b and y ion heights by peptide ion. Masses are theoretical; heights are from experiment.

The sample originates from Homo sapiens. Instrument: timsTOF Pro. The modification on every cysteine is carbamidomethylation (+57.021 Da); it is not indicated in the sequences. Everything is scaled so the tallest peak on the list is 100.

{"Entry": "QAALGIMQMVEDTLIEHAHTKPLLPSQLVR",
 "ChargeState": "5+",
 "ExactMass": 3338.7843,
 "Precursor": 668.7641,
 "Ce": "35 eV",
 "peaks": [[200.103, 10, "b2"], [271.140, 9, "b3"], [274.187, 8, "y2"], [350.211, 11, "y6 2+"], [384.224, 5, "b4"], [387.271, 6, "y3"], [406.753, 9, "y7 2+"], [441.246, 31, "b5"], [511.821, 11, "y9 2+"], [515.330, 4, "y4"], [554.330, 67, "b6"], [575.869, 4, "y10 2+"], [602.362, 18, "y5"], [626.393, 13, "y11 2+"], [685.370, 19, "b7"], [694.922, 9, "y12 2+"], [699.415, 100, "y6"], [730.441, 16, "y13 2+"], [798.970, 5, "y14 2+"], [812.499, 25, "y7"], [813.429, 7, "b8"], [863.492, 25, "y15 2+"], [920.034, 18, "y16 2+"], [925.583, 11, "y8"], [944.469, 3, "b9"], [976.576, 15, "y17 2+"], [1022.636, 33, "y9"], [1027.099, 12, "y18 2+"], [1084.613, 3, "y19 2+"], [1149.134, 6, "y20 2+"], [1150.731, 4, "y10"], [1198.668, 22, "y21 2+"], [1251.778, 10, "y11"], [1264.189, 2, "y22 2+"], [1321.196, 9, "b24 2+"], [1388.837, 3, "y12"], [1459.874, 7, "y13"]]}

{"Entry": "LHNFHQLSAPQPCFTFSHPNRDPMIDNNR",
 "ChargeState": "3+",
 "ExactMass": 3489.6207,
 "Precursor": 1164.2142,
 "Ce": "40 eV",
 "peaks": [[365.193, 14, "b3"], [631.316, 100, "y5"], [777.379, 15, "b6"], [859.409, 43, "y7"], [890.463, 15, "b7"], [1048.532, 34, "b9"], [1130.537, 91, "y9"], [1316.617, 12, "b22 2+"]]}

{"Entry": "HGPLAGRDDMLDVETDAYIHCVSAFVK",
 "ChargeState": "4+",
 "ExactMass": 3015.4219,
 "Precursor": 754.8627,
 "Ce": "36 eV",
 "peaks": [[195.088, 23, "b2"], [246.181, 34, "y2"], [267.145, 20, "b6 2+"], [393.250, 38, "y3"], [460.223, 50, "b9 2+"], [464.287, 21, "y4"], [474.242, 42, "y8 2+"], [476.262, 26, "b5"], [525.743, 44, "b10 2+"], [530.784, 81, "y9 2+"], [533.283, 8, "b6"], [551.319, 15, "y5"], [582.285, 31, "b11 2+"], [639.798, 45, "b12 2+"], [647.834, 26, "y11 2+"], [650.387, 44, "y6"], [689.333, 42, "b13 2+"], [705.348, 26, "y12 2+"], [753.854, 33, "b14 2+"], [755.872, 100, "y13 2+"], [804.378, 23, "b15 2+"], [810.418, 32, "y7"], [861.891, 35, "b16 2+"], [869.927, 7, "y15 2+"], [897.410, 30, "b17 2+"], [927.441, 47, "y16 2+"], [947.477, 64, "y8"], [978.941, 42, "b18 2+"], [1035.484, 14, "b19 2+"], [1050.479, 7, "b10"], [1060.561, 28, "y9"], [1184.028, 15, "b21 2+"], [1233.562, 7, "b22 2+"], [1242.580, 7, "y21 2+"], [1277.078, 9, "b23 2+"], [1294.661, 31, "y11"]]}

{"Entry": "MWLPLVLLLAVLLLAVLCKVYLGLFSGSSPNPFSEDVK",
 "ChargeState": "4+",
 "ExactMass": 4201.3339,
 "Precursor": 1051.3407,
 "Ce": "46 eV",
 "peaks": [[318.127, 52, "b2"], [361.208, 67, "y3"], [431.211, 25, "b3"], [516.753, 100, "y9 2+"], [560.269, 79, "y10 2+"], [577.283, 26, "y5"], [740.416, 10, "b6"], [749.346, 56, "y14 2+"], [821.404, 42, "y7"], [935.447, 9, "y8"], [1032.500, 33, "y9"], [1130.209, 42, "b20 2+"], [1150.706, 21, "b10"], [1206.564, 10, "y11"], [1263.585, 35, "y12"], [1307.665, 9, "y24 2+"], [1497.686, 52, "y14"]]}

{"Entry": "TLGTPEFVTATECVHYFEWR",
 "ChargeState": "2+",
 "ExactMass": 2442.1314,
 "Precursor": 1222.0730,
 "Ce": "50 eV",
 "peaks": [[272.160, 100, "b3"], [361.198, 52, "y2"], [373.208, 56, "b4"], [490.241, 34, "y3"], [599.304, 47, "b6"], [637.309, 54, "y4"], [746.372, 48, "b7"], [800.373, 11, "y5"], [845.440, 24, "b8"], [937.432, 24, "y6"], [946.488, 11, "b9"], [1036.500, 53, "y7"], [1118.573, 22, "b11"], [1196.531, 44, "y8"]]}

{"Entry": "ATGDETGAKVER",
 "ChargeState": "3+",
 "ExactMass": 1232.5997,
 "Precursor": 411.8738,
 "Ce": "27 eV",
 "peaks": [[230.114, 24, "b3"], [301.685, 16, "y5 2+"], [304.162, 16, "y2"], [330.195, 14, "y6 2+"], [345.140, 14, "b4"], [380.719, 24, "y7 2+"], [403.230, 27, "y3"], [445.241, 25, "y8 2+"], [502.754, 32, "y9 2+"], [531.265, 30, "y10 2+"], [531.325, 70, "y4"], [581.789, 9, "y11 2+"], [602.362, 22, "y5"], [632.252, 4, "b7"], [659.383, 100, "y6"], [760.431, 46, "y7"], [889.474, 7, "y8"], [1004.501, 25, "y9"]]}

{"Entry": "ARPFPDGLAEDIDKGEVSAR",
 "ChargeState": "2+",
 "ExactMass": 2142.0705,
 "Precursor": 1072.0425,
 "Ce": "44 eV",
 "peaks": [[618.321, 89, "y6"], [684.346, 100, "b6"], [746.416, 47, "y7"], [974.527, 58, "y9"], [1402.717, 22, "y13"]]}

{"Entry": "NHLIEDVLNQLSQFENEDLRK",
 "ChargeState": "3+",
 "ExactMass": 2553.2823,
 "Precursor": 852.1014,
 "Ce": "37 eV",
 "peaks": [[252.109, 80, "b2"], [303.214, 24, "y2"], [365.193, 69, "b3"], [387.709, 30, "y6 2+"], [411.211, 24, "b7 2+"], [416.298, 59, "y3"], [467.753, 73, "b8 2+"], [478.277, 30, "b4"], [524.775, 62, "b9 2+"], [525.764, 42, "y8 2+"], [531.325, 10, "y4"], [588.804, 100, "b10 2+"], [589.794, 53, "y9 2+"], [607.320, 43, "b5"], [633.310, 95, "y10 2+"], [645.346, 45, "b11 2+"], [660.367, 20, "y5"], [688.862, 59, "b12 2+"], [689.852, 40, "y11 2+"], [722.347, 56, "b6"], [753.881, 10, "y12 2+"], [774.410, 87, "y6"], [810.902, 63, "y13 2+"], [821.415, 48, "b7"], [867.444, 84, "y14 2+"], [903.453, 10, "y7"], [916.979, 11, "y15 2+"], [934.499, 47, "b8"], [974.492, 39, "y16 2+"], [1039.013, 29, "y17 2+"], [1048.542, 10, "b9"], [1050.521, 13, "y8"], [1095.556, 44, "y18 2+"], [1152.098, 42, "y19 2+"], [1176.601, 30, "b10"], [1178.580, 42, "y9"], [1265.612, 42, "y10"], [1289.685, 21, "b11"], [1378.696, 22, "y11"]]}

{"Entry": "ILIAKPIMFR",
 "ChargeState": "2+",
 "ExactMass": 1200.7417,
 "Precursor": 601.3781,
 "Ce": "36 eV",
 "peaks": [[227.175, 22, "b2"], [322.187, 12, "y2"], [340.259, 24, "b3"], [411.297, 8, "b4"], [453.228, 11, "y3"], [566.312, 20, "y4"], [636.444, 7, "b6"], [663.365, 100, "y5"], [791.460, 24, "y6"], [862.497, 63, "y7"], [975.581, 22, "y8"], [1088.665, 9, "y9"]]}

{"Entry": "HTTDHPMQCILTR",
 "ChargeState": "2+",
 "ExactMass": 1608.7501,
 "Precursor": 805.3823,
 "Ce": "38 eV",
 "peaks": [[239.114, 36, "b2"], [276.167, 100, "y2"], [389.251, 49, "y3"], [455.188, 63, "b4"], [592.247, 94, "b5"], [662.365, 53, "y5"], [820.341, 57, "b7"], [921.464, 55, "y7"], [948.399, 86, "b8"], [1018.517, 74, "y8"], [1155.576, 58, "y9"], [1221.514, 12, "b10"], [1334.598, 29, "b11"], [1371.651, 13, "y11"]]}

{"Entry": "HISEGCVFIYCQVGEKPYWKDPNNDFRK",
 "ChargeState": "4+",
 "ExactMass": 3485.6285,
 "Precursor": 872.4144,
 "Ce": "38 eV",
 "peaks": [[251.150, 66, "b2"], [392.176, 39, "b7 2+"], [445.728, 49, "y7 2+"], [450.282, 36, "y3"], [465.711, 50, "b8 2+"], [467.225, 11, "b4"], [503.241, 90, "y8 2+"], [522.253, 61, "b9 2+"], [524.246, 26, "b5"], [565.309, 37, "y4"], [567.289, 34, "y9 2+"], [603.784, 24, "b10 2+"], [679.352, 44, "y5"], [684.277, 93, "b6"], [741.860, 100, "y11 2+"], [747.829, 50, "b12 2+"], [783.345, 54, "b7"], [790.386, 29, "y12 2+"], [890.448, 64, "y7"], [918.955, 46, "y14 2+"], [930.414, 85, "b8"], [947.466, 66, "y15 2+"], [997.000, 60, "y16 2+"], [1005.475, 37, "y8"], [1043.498, 23, "b9"], [1084.501, 34, "b18 2+"], [1141.045, 50, "y18 2+"], [1206.561, 11, "b10"], [1222.576, 45, "y19 2+"], [1241.588, 10, "b20 2+"], [1279.118, 10, "y20 2+"], [1352.652, 58, "y21 2+"], [1494.650, 43, "b12"]]}

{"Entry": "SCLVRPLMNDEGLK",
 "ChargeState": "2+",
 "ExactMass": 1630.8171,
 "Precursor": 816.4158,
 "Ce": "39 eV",
 "peaks": [[248.070, 35, "b2"], [260.197, 35, "y2"], [317.218, 76, "y3"], [361.154, 25, "b3"], [446.261, 100, "y4"], [460.222, 41, "b4"], [561.288, 48, "y5"], [616.324, 68, "b5"], [675.331, 39, "y6"], [713.376, 9, "b6"], [806.371, 31, "y7"], [826.460, 30, "b7"], [919.455, 9, "y8"], [957.501, 22, "b8"], [1016.508, 35, "y9"], [1071.544, 28, "b9"], [1172.609, 4, "y10"], [1186.571, 38, "b10"], [1271.678, 9, "y11"], [1315.613, 22, "b11"], [1372.635, 31, "b12"], [1485.719, 16, "b13"]]}

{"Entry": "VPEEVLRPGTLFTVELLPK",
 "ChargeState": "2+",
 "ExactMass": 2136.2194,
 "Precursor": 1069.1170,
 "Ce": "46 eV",
 "peaks": [[244.166, 100, "y2"], [357.250, 86, "y3"], [470.334, 38, "y4"], [554.282, 32, "b5"], [599.376, 48, "y5"], [823.467, 54, "b7"], [1059.645, 74, "y9"], [1078.589, 54, "b10"], [1314.767, 15, "y12"]]}